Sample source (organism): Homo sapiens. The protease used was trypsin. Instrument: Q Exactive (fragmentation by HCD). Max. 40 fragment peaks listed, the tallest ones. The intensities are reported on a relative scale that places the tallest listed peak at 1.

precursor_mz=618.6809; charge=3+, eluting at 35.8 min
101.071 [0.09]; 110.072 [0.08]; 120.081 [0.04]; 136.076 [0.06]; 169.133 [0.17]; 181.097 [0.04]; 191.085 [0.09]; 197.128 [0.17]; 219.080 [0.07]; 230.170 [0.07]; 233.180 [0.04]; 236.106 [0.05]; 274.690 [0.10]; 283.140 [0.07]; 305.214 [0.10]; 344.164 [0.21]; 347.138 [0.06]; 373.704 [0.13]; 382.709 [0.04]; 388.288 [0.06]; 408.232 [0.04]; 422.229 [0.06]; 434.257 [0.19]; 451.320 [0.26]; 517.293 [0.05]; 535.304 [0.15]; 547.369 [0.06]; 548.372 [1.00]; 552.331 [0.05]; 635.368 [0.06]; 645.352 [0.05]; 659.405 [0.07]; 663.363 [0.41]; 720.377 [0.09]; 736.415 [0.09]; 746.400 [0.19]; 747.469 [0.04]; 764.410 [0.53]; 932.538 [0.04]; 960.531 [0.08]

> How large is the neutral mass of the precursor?
1853.021 Da [(m/z − 1.00728) × 3].

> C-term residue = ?
Lysine (K).

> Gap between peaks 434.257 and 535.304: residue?
A residue mass of 101.048, that of threonine (T), matches the observed gap of 101.047.

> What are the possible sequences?
(tmtpro)-ETQTPVM(ox)AQPK(tmtpro), probability 99%

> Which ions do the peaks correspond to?
ion	m/z
immonium Q	101.071
internal PV-CO	169.133
internal M(ox)A-CO	191.085
internal PV	197.128
internal M(ox)A	219.080
y2²⁺	274.690
intact tag	305.214
internal PVM(ox)	344.164
internal M(ox)AQ	347.138
b1	434.257
y1	451.320
b2-H2O	517.293
b2	535.304
y2	548.372
a3	635.368
b3-H2O	645.352
y3-NH3	659.405
b3	663.363
a4	736.415
b4-H2O	746.400
y4	747.469
b4	764.410
a6	932.538
b6	960.531

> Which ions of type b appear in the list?
b1, b2, b3, b4 and b6.